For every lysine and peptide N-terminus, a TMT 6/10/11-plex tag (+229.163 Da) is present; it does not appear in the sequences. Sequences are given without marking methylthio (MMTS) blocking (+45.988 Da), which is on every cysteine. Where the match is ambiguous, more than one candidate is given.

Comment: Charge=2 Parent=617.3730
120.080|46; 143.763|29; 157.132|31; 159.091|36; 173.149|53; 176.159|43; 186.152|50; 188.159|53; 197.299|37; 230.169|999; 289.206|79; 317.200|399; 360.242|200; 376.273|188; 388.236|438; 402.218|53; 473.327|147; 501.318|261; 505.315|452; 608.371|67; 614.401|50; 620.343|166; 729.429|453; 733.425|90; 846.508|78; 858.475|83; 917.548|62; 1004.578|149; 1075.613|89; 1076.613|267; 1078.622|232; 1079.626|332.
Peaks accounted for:
230.17,cleaved tag
289.21,a1
317.20,b1
360.24,a2
376.27,y1
388.24,b2
473.33,a3
501.32,b3
505.32,y2
608.37,prec-H2O++
614.40,b4
620.34,y3
729.43,b5
733.43,y4
846.51,y5
858.48,b6
917.55,y6
First choice: SALLDEK
Match confidence: very high, 98%
Molecular formula: C49[13C]8H98N10[15N]2O17 | Theoretical neutral mass: 1232.7382 Da | Error: -5.5 ppm | Intensity explained: 74% | Cleavages seen: 6 of 6 | Neutral mass: 1232.731 Da

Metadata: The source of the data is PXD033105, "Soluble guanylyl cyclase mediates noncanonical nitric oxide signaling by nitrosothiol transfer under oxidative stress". The study's record names Mus musculus and Rattus norvegicus. Cleaved with trypsin. MS used: Q Exactive HF.